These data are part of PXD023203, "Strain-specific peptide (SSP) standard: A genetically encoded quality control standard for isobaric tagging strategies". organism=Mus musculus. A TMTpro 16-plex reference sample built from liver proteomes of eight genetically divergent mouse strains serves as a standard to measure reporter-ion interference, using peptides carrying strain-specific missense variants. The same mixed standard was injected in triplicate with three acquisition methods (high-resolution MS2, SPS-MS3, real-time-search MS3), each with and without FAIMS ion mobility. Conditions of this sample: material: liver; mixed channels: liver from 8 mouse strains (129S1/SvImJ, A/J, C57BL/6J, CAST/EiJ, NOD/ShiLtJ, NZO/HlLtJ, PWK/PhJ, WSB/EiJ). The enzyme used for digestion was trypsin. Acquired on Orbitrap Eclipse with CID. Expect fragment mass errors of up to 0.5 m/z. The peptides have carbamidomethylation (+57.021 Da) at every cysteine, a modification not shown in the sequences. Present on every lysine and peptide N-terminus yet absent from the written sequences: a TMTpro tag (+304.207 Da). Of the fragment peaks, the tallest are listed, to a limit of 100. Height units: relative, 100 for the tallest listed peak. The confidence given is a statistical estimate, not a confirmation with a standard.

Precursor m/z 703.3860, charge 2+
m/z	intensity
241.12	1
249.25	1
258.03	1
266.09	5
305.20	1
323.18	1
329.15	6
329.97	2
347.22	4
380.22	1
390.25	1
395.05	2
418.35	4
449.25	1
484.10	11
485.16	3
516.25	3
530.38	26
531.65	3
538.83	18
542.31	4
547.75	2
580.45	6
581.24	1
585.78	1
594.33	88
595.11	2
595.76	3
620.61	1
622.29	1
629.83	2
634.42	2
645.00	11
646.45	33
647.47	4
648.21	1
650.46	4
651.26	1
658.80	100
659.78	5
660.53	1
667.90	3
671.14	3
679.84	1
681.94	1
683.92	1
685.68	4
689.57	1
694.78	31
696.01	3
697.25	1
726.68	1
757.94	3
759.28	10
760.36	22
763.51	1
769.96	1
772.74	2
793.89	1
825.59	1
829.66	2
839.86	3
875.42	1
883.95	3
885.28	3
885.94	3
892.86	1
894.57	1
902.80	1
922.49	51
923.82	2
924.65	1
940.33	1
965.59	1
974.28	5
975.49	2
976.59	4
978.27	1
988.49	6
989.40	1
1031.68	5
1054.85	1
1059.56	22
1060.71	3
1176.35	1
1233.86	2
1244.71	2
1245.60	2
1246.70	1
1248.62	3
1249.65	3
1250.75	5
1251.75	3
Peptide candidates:
1. ILDIYHQEA (99%)
PTMs: only the fixed ones; Chemical formula: C58[13C]7H101N13[15N]2O19; Calculated monoisotopic mass: 1404.7574 Da; Precursor mass error: +0.1 ppm; Backbone bonds with an ion: 7 of 8; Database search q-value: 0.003; From protein: Carbamoyl-phosphate synthase [ammonia], mitochondrial (Cps1, Q8C196); Location: 1040-1048; Taxon: Mus musculus; Precursor neutral mass: 1404.757 Da; Cleavage: one end was not made by the enzyme; Residues the ladder does not order: L2-D3
Fragment assignments: 329.15 is y(3)-H2O+, 347.22 is y(3)+, 418.35 is b(1)+, 484.10 is y(4)+, 485.16 is y(4)+ 13C, 530.38 is b(6)++, 594.33 is b(7)++, 646.45 is b(3)+, 658.80 is b(8)++, 694.78 is precursor-H2O++, 759.28 is b(4)+, 760.36 is y(6)+, 922.49 is b(5)+, 988.49 is y(8)+, 989.40 is y(8)+ 13C, 1031.68 is a(6)+, 1059.56 is b(6)+, 1060.71 is b(6)+ 13C